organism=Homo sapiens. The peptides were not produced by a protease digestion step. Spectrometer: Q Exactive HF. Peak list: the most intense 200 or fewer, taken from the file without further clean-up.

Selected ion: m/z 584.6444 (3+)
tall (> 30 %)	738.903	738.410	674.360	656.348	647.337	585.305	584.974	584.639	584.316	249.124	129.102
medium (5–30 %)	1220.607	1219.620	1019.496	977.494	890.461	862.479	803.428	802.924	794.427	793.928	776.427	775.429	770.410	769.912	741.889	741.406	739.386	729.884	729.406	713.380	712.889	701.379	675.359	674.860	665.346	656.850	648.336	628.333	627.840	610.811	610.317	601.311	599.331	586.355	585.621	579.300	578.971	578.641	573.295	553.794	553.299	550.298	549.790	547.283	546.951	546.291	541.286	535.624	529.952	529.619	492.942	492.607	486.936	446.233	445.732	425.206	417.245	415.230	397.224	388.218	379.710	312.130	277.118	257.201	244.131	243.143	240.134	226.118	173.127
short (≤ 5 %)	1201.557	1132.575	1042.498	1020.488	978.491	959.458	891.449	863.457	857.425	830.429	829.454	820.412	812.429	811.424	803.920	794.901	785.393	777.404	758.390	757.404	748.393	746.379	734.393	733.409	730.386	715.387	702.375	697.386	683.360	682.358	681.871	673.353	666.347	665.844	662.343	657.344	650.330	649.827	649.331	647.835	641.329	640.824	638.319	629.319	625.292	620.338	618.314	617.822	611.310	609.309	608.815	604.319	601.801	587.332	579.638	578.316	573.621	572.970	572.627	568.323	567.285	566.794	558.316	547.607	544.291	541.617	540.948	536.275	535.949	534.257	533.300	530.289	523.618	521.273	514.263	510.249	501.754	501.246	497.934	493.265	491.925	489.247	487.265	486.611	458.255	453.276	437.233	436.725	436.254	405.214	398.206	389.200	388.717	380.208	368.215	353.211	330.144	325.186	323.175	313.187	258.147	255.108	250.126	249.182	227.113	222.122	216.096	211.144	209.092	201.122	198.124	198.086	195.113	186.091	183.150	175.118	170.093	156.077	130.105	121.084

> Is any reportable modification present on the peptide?
Modifications to report: none.

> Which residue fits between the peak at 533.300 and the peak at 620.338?
Observed 87.038, residue mass 87.032, matched to serine (S).

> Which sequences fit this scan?
1. FEKKSLEDKTEREL - 99%

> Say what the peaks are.
584.639 prec 3+, 584.974 prec 3+ iso1, 647.337 y_5, 738.410 y_12 2+, 585.305 prec 3+ iso2, 249.124 a_2, 738.903 y_12 2+ iso1, 674.360 y_11 2+, 610.317 y_10 2+, 674.860 y_11 2+ iso1, 775.429 y_6, 578.641 prec-H2O 3+, 578.971 prec-H2O 3+ iso1, 648.336 y_5 iso1, 802.924 y_13 2+, 445.732 y_7 2+, 277.118 b_2, 546.291 y_4, 890.461 y_7, 388.218 y_6 2+, 803.428 y_13 2+ iso1, 610.811 y_10 2+ iso1, 579.300 prec-H2O 3+ iso2, 553.299 b_9 2+, 1219.620 y_10, 492.607 y_12 3+, 729.884 y_12-NH3 2+, 793.928 y_13-H2O 2+, 794.427 y_13-H2O 2+ iso1, 729.406 y_12-H2O 2+, 492.942 y_12 3+ iso1, 977.494 b_8, 446.233 y_7 2+ iso1, 553.794 b_9 2+ iso1, 862.479 b_7, 1220.607 y_10 iso1, 675.359 y_11 2+ iso2, 1019.496 y_8, 776.427 y_6 iso1, 417.245 y_3, 665.346 y_11-H2O 2+, 535.624 y_13 3+, 257.201 internal KK, 379.710 y_6-NH3 2+, 173.127 internal SL-CO, 244.131 internal DK, 601.311 y_10-H2O 2+, 629.319 y_5-H2O, 388.717 y_6 2+ iso1, 489.247 b_8 2+, 730.386 y_12-NH3 2+ iso1, 501.246 y_8-H2O 2+, 665.844 y_11-H2O 2+ iso1, 250.126 a_2 iso1, 1132.575 y_9, 803.920 y_13 2+ iso2, 1020.488 y_8 iso1, 533.300 b_4, 611.310 y_10 2+ iso2, 535.949 y_13 3+ iso1, 436.725 y_7-H2O 2+, 566.794 y_9 2+, 733.409 b_6, 620.338 b_5, 405.214 b_3, 579.638 prec-H2O 3+ iso3, 746.379 b_12 2+, 380.208 y_6-NH3 2+ iso1, 201.122 internal SL, 437.233 y_7-H2O 2+ iso1, 649.331 y_5 iso2, 510.249 y_8 2+, 757.404 y_6-H2O, 536.275 y_13 3+ iso2, 258.147 b_4-H2O 2+, 666.347 y_11-H2O 2+ iso2, 601.801 y_10-NH3 2+, 758.390 y_6-NH3, 501.754 y_8-H2O 2+ iso1, 978.491 b_8 iso1, 458.255 internal KSLE, 544.291 b_9-H2O 2+